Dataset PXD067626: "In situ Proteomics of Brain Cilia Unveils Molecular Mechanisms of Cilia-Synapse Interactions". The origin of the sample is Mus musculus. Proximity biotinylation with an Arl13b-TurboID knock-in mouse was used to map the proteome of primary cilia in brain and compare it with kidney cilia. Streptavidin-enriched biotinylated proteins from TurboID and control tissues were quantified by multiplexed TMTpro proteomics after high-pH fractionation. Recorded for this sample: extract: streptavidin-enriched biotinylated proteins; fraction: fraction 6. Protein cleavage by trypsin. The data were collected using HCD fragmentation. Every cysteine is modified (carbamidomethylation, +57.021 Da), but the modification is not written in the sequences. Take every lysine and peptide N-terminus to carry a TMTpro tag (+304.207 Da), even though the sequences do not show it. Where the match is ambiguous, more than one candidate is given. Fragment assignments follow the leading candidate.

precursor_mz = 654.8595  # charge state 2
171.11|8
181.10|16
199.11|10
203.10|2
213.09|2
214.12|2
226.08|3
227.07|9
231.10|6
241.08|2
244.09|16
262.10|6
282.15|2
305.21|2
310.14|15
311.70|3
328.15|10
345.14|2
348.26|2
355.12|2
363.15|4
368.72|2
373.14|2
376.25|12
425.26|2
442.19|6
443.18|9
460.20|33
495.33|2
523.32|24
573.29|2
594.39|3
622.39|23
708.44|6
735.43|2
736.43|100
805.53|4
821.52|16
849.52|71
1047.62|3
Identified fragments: 262.10: y2+ +EN | 363.15: y3+ +T | 460.20: y4+ +P | 573.29: y5+ +L | 376.25: b1+ +A | 523.32: b2+ +F | 622.39: b3+ +V | 736.43: b4+ +N | 849.52: b5+ +L | 1047.62: b7+ +PT | 244.09: y2-H2O+ | 345.14: y3-H2O+ | 442.19: y4-H2O+ | 443.18: y4-NH3+ | 348.26: a1+ | 495.33: a2+ | 594.39: a3+ | 708.44: a4+ | 821.52: a5+ | 171.11: internal PT-CO | 181.10: internal PT-H2O | 199.11: internal PT | 203.10: internal TE-CO | 213.09: internal TE-H2O | 214.12: internal VN | 231.10: internal TE | 310.14: internal PTE-H2O | 328.15: internal PTE | 305.21: whole tag
Proposed peptide: AFVNLPTEN
Confidence in the match: 99%
Runners-up: n/a
Modifications: only the fixed ones
Monoisotopic mass: 1307.7046 Da
Precursor mass error: -0.1 ppm
Explained intensity: 93%
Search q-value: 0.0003
From protein: Nck-associated protein 1 (Nckap1, P28660)
Location: 813-821
Residues whose order the peaks leave open: E8-N9